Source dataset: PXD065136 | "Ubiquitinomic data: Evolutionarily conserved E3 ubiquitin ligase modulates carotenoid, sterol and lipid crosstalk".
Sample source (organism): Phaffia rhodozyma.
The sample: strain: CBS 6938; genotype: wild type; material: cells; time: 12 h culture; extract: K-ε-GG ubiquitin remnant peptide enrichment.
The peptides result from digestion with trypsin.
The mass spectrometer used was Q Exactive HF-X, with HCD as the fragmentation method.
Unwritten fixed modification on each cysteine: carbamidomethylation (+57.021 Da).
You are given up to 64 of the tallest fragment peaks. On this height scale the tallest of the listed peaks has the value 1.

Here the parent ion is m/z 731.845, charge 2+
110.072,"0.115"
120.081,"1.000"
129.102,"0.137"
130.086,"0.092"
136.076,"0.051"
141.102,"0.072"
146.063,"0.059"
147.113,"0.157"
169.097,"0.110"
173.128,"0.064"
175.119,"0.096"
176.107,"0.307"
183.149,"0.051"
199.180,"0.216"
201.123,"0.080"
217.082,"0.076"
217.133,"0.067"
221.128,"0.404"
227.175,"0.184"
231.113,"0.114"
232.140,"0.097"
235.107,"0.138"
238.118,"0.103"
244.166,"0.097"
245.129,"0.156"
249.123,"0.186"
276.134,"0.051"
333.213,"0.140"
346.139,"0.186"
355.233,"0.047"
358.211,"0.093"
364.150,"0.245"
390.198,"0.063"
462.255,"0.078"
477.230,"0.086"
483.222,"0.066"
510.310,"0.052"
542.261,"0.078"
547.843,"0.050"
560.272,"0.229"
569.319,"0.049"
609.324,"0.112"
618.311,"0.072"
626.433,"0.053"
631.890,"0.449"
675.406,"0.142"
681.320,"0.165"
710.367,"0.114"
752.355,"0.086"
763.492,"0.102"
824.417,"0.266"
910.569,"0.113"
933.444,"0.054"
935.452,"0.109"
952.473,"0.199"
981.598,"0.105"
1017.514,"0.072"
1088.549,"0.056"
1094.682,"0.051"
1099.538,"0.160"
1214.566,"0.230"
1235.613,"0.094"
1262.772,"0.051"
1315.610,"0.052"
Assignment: FTDFQNTFESVK
Conf.: 99%
Modifications: none; Molecular formula: C67H95N15O22; Theoretical neutral mass: 1461.6776 Da; Protein: Fatty acid synthase complex subunit beta (A0A0F7SU12); Residues: 1460-1471; Organism: Phaffia rhodozyma; Observed mass: 1461.675 Da; Residues whose order the peaks leave open: S10-V11
Marked peaks:
110.072,"0.115" (?)
120.081,"1.000" (immonium F)
129.102,"0.137" (y1-H2O)
130.086,"0.092" (y1-NH3)
136.076,"0.051" (?)
141.102,"0.072" (?)
146.063,"0.059" (?)
147.113,"0.157" (y1)
169.097,"0.110" (?)
173.128,"0.064" (?)
175.119,"0.096" (?)
176.107,"0.307" (?)
183.149,"0.051" (?)
199.180,"0.216" (?)
201.123,"0.080" (?)
217.082,"0.076" (TD internal)
217.133,"0.067" (?)
221.128,"0.404" (a2)
227.175,"0.184" (?)
231.113,"0.114" (b2-H2O)
232.140,"0.097" (?)
235.107,"0.138" (?)
238.118,"0.103" (?)
244.166,"0.097" (?)
245.129,"0.156" (?)
249.123,"0.186" (b2)
276.134,"0.051" (FQ internal)
333.213,"0.140" (y3)
346.139,"0.186" (b3-H2O)
355.233,"0.047" (?)
358.211,"0.093" (?)
364.150,"0.245" (b3)
390.198,"0.063" (?)
462.255,"0.078" (y4)
477.230,"0.086" (?)
483.222,"0.066" (?)
510.310,"0.052" (?)
542.261,"0.078" (?)
547.843,"0.050" (?)
560.272,"0.229" (?)
569.319,"0.049" (?)
609.324,"0.112" (y5)
618.311,"0.072" (?)
626.433,"0.053" (?)
631.890,"0.449" (?)
675.406,"0.142" (?)
681.320,"0.165" (?)
710.367,"0.114" (y6)
752.355,"0.086" (?)
763.492,"0.102" (?)
824.417,"0.266" (y7)
910.569,"0.113" (?)
933.444,"0.054" (?)
935.452,"0.109" (y8-NH3)
952.473,"0.199" (y8)
981.598,"0.105" (?)
1017.514,"0.072" (?)
1088.549,"0.056" (?)
1094.682,"0.051" (?)
1099.538,"0.160" (y9)
1214.566,"0.230" (y10)
1235.613,"0.094" (?)
1262.772,"0.051" (?)
1315.610,"0.052" (y11)